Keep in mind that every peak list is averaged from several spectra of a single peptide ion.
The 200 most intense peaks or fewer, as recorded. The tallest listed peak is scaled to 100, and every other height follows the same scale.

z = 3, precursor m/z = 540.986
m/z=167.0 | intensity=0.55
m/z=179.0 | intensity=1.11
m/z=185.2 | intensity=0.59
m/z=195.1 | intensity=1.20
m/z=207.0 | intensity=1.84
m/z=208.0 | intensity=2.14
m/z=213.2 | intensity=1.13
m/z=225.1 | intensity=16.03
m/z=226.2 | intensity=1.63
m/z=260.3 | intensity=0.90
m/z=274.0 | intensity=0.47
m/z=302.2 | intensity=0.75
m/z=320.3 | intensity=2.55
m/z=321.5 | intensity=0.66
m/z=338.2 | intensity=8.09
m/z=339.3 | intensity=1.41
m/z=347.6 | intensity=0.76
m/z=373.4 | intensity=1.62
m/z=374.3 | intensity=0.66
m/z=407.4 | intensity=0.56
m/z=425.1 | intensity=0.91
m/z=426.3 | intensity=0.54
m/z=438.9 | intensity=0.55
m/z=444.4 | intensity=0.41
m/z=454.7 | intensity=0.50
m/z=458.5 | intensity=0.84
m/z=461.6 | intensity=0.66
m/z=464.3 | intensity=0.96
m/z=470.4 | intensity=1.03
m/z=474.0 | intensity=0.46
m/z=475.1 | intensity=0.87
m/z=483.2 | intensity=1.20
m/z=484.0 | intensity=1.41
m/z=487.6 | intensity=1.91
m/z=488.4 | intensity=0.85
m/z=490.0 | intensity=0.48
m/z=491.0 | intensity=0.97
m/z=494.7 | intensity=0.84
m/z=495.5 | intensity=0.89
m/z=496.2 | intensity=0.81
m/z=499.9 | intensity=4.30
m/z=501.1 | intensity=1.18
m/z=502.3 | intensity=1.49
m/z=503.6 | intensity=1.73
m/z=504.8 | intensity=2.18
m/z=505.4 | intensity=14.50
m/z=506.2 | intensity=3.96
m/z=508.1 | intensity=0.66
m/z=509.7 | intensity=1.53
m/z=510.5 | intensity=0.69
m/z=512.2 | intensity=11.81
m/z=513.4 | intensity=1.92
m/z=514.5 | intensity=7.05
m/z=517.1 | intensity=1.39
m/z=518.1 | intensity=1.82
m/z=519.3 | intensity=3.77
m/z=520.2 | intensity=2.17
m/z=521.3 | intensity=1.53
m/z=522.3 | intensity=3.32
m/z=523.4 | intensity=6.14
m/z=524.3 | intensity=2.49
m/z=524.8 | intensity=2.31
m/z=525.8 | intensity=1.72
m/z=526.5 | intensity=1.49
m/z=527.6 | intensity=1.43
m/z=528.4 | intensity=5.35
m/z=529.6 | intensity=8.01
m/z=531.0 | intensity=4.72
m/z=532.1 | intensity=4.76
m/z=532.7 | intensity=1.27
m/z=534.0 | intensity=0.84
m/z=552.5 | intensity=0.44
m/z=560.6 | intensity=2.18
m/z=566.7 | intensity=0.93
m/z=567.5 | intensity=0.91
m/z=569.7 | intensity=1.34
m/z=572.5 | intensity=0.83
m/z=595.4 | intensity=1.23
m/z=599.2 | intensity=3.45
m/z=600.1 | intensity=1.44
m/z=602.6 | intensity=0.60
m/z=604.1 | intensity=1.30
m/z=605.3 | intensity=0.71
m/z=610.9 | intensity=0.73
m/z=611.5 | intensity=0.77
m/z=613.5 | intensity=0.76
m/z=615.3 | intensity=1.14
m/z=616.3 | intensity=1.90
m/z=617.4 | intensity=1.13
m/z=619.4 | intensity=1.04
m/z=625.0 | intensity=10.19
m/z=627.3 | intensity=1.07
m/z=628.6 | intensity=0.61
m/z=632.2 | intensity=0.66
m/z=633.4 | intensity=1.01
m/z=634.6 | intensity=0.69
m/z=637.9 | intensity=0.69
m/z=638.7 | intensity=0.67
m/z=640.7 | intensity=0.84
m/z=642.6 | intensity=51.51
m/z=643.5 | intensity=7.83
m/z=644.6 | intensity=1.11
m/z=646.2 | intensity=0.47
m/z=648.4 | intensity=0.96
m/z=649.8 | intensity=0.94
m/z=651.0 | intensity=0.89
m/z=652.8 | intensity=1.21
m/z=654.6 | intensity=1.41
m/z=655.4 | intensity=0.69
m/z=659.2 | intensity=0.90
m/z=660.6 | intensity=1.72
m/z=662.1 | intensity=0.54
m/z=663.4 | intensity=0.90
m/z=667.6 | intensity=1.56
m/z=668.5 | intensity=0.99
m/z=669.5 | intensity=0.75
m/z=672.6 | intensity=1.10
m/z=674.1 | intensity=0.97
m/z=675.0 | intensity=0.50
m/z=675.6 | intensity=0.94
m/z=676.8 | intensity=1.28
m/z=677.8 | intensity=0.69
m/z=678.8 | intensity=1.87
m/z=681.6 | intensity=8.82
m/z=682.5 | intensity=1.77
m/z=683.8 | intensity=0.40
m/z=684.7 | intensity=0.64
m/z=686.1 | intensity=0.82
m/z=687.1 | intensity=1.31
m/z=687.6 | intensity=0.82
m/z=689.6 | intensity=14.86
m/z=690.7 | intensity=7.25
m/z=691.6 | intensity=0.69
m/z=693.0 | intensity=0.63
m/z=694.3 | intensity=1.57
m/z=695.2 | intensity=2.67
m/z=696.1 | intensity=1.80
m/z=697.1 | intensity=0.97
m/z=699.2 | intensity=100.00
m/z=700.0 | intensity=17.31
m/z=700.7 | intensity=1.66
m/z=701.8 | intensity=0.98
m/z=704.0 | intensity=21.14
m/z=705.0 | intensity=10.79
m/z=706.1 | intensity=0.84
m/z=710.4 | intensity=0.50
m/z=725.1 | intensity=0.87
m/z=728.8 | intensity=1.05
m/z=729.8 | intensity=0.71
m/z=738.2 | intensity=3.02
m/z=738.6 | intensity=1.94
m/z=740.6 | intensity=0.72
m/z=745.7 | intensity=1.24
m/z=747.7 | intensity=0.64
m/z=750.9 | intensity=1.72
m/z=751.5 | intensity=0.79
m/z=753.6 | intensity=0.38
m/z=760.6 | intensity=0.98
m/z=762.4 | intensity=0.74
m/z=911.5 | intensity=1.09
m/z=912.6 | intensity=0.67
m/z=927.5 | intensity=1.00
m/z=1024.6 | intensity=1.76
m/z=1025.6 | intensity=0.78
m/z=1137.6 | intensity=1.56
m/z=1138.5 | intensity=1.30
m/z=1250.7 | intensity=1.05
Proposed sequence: SHISIRPSQLEILK
Est. probability: 99%
Modified residues: none; Elemental formula: C72H125N21O21; Backbone bonds with an ion: 8 of 13; Source protein: Phosphatidylglycerophosphatase and protein-tyrosine phosphatase 1 (Ptpmt1, P0C089); Residues: 167-180; Species: Rattus norvegicus
Fragment matches: 699.2 (y12++); 642.6 (y11++); 225.1 (b2); 512.2 (y13+++); 625.0 (b11++); 681.6 (b12++); 338.2 (b3); 599.2 (y10++); 738.2 (b13++); 320.3 (b3-H2O); 560.6 (b10++)

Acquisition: The sample material stems from Rattus norvegicus. Frag. method: CID. Low-resolution MS/MS; allow 0.5 m/z on fragment masses.